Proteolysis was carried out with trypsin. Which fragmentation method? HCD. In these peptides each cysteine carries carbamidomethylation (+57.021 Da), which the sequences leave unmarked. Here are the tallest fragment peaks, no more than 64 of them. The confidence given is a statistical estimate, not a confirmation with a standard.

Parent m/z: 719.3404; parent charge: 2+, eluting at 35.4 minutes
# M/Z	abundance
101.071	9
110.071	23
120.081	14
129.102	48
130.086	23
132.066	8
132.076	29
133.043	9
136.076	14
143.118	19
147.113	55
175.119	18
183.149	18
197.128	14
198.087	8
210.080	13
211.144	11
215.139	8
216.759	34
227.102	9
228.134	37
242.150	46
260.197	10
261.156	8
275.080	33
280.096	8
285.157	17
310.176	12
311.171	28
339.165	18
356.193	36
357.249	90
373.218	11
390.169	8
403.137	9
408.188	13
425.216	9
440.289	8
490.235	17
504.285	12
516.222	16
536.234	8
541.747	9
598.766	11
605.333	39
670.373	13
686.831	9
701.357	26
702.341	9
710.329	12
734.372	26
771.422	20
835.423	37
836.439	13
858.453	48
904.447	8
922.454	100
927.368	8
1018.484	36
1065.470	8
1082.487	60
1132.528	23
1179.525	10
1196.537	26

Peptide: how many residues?
It contains 13 residues.

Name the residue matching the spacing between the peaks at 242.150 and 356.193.
That is a gap of 114.043, so it matches asparagine (N) (residue mass 114.043).

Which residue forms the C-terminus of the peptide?
Lysine (K).

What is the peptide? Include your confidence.
AGLNCSTETM[+15.9949]PIK, very high

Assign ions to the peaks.
922.45 y8; 357.25 y3; 1082.49 y9; 147.11 y1; 129.10 y1-H2O; 858.45 y8-CH4SO; 242.15 b3; 605.33 y5; 835.42 y7; 228.13 int. LN; 356.19 b4; 1018.48 y9-CH4SO; 275.08 int. NC; 734.37 y6; 1196.54 y10; 1132.53 y10-CH4SO; 130.09 y1-NH3; 771.42 y7-CH4SO; 183.15 int. PI-CO; 339.17 b4-NH3; 285.16 int. GLN; 516.22 b5; 670.37 y6-CH4SO; 504.29 y4; 710.33 precursor-H2O^2; 211.14 int. PI; 598.77 y10^2; 260.20 y2; 133.04 C(cam) immonium; 541.75 y9^2; 101.07 a2; 440.29 y4-CH4SO; 904.45 y8-H2O

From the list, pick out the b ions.
b3, b4 and b5.

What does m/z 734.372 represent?
It is y6 at m/z 734.372: the last 6 residues (ETMPIK), charge 1+.

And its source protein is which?
Eukaryotic translation initiation factor 2 subunit 1 (Eif2s1, Q6ZWX6), residues 214 to 226.